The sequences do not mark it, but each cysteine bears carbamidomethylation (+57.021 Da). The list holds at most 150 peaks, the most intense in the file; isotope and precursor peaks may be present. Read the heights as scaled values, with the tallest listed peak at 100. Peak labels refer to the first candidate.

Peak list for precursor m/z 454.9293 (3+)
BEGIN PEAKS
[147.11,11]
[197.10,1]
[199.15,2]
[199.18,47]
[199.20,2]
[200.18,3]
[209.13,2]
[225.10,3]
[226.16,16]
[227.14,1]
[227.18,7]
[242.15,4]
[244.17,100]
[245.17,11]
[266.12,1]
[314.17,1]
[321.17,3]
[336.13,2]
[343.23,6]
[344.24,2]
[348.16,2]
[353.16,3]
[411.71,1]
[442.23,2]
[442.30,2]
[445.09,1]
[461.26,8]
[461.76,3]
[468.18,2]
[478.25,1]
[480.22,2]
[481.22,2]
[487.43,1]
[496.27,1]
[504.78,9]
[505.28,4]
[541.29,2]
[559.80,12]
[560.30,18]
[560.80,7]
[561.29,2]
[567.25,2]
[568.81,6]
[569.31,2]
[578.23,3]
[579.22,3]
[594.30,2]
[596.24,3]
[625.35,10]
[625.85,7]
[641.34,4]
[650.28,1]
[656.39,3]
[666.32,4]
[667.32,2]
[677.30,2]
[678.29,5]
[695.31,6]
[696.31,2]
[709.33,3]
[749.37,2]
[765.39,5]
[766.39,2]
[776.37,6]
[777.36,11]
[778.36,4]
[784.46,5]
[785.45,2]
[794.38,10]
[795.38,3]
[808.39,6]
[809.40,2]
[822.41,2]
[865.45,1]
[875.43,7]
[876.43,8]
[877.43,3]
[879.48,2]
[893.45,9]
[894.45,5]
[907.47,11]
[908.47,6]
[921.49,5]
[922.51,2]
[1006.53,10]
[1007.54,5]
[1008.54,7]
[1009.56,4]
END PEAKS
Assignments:
mz,ion
244.17,y2+
199.18,a2+
560.30,y10-NH3++
226.16,y2-H2O+
559.80,y10-H2O++
147.11,y1+
245.17,y2+ iso1
625.35,y11++
504.78,y9++
461.26,y8++
227.18,b2+
560.80,y10-NH3++ iso1
1008.54,y9+
625.85,y11++ iso1
343.23,y3+
568.81,y10++
784.46,y7+
242.15,internal-IQ
505.28,y9++ iso1
200.18,a2+ iso1
225.10,internal-SH
353.16,internal-QSH
656.39,y6+
461.76,y8++ iso1
822.41,b7+
442.30,y4+
442.23,internal-QDVV
480.22,internal-HQDV
344.24,y3+ iso1
468.18,internal-SHQD
199.15,internal-VV
569.31,y10++ iso1
227.14,y2-NH3+
266.12,internal-HQ
411.71,b7++
197.10,internal-SH-CO
496.27,y9-NH3++
Peptide call: IIQSHQDVVVPK
Confidence: firm
Close rivals: none
Modifications: none
Formula: C61H103N17O18
Calculated monoisotopic mass: 1361.7667 Da
Matched intensity: 63%
Bonds covered: 11 of 11
Organism: Hypsibius exemplaris
Measured neutral mass: 1361.766 Da

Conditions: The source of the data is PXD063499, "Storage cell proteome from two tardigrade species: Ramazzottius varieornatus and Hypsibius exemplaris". The study's record names Ramazzottius varieornatus and Hypsibius exemplaris. Sample conditions: material: storage cells; treatment: starved 48 h. The protease used was trypsin. Acquisition: HCD on Orbitrap Exploris 480.